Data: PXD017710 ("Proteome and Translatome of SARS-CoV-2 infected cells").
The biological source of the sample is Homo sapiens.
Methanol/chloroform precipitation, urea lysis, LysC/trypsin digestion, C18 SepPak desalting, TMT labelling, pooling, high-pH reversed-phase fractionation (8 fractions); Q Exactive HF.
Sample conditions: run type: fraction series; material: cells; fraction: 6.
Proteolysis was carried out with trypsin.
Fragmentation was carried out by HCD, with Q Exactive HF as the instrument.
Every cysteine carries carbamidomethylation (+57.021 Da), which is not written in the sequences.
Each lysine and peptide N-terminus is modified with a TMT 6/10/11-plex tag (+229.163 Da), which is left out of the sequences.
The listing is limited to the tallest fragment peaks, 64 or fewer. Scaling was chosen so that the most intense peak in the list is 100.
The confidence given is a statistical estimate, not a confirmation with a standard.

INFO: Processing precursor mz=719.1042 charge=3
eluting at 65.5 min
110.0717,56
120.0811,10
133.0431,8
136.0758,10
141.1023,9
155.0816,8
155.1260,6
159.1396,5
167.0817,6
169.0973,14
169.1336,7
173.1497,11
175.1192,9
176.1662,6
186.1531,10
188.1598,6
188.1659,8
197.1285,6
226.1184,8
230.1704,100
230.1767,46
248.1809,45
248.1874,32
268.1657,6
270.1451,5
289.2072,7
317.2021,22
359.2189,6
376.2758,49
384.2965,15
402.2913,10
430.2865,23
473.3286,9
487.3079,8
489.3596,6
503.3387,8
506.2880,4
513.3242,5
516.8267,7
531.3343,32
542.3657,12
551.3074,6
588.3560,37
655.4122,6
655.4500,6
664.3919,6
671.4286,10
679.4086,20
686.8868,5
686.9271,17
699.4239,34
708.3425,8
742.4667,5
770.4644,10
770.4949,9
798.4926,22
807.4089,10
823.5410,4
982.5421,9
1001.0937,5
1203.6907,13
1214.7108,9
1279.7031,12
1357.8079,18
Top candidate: SLTPAVPVESKPDK (prob. 0.99)
Modifications: only the fixed ones
Elemental formula: C89[13C]12H170N19[15N]3O28
Theoretical neutral mass: 2154.2869 Da
Error: +1.8 ppm
Explained intensity: 46%
Bonds covered: 8 of 13
Organism: Homo sapiens
Neutral mass: 2154.291 Da
Residues whose order the peaks leave open: P4-A5, P7-E9, S10-K11, P12-D13
Marked peaks:
230.1704 tag ion
376.2758 y1+
588.3560 y3+
699.4239 b5+
531.3343 b3+
430.2865 b2+
317.2021 b1+
798.4926 b6+
679.4086 y8++
1357.8079 y8+
402.2913 a2+
770.4644 PVESK internal
671.4286 a5+
770.4949 a6+
503.3387 a3+
516.8267 y5++
289.2072 a1+
268.1657 PAV internal
513.3242 b3-H2O+
270.1451 TPA internal